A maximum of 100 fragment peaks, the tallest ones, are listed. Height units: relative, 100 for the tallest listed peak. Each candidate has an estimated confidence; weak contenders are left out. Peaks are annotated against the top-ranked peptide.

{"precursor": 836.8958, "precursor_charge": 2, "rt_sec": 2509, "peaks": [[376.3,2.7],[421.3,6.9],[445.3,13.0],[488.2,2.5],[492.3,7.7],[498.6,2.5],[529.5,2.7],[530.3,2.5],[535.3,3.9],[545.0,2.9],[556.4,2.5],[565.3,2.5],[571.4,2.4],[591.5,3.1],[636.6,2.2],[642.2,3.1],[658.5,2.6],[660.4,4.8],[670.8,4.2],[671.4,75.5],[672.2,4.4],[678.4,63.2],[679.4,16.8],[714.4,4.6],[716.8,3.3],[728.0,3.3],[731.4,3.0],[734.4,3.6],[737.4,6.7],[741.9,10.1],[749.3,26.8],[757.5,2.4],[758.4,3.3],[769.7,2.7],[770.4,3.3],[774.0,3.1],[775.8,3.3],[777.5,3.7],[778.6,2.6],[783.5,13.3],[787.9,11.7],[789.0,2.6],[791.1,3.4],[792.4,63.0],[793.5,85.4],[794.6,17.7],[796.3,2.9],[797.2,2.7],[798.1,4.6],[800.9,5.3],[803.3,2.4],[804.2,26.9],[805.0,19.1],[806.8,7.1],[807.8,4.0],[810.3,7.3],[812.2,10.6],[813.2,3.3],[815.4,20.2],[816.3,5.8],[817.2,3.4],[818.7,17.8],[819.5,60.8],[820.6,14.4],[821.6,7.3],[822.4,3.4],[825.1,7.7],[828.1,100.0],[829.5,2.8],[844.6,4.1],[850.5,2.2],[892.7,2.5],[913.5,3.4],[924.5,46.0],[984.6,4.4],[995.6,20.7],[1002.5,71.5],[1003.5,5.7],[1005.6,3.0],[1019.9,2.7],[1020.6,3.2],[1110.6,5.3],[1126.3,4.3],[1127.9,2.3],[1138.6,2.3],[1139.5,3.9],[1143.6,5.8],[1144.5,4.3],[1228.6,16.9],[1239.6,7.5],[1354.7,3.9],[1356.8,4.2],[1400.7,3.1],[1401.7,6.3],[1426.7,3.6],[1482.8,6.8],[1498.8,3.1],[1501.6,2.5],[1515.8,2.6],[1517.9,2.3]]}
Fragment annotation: y6 (678.4); y7 +A (749.3); y10 +PGV (1002.5); y12 +PE (1228.6); b2 +[TMT6plex]-SQ (445.3); b4 +PE (671.4); b7 +PGV (924.5); b8 +A (995.6); b9 +D (1110.6); b10 +E (1239.6); b11 +D (1354.7); b12 +Q (1482.8); y7-H2O (731.4); y10-H2O (984.6); p-H2O++ (828.1); y6 13C (679.4); y10 13C (1003.5)
Leading candidate: [TMT6plex]-SQPEPGVADEDQTA (almost certain, 99%)
Modifications: a TMT 6/10/11-plex tag on the N-terminus | Calculated mass: 1671.7791 Da | Bond coverage: 8 of 13 | Measured neutral mass: 1671.777 Da

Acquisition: Source species: Homo sapiens. Proteins were subjected to digestion with trypsin. The fragmentation method was CID, and the measurements were made on Orbitrap Fusion Lumos. Fragment tolerance: 0.5 m/z.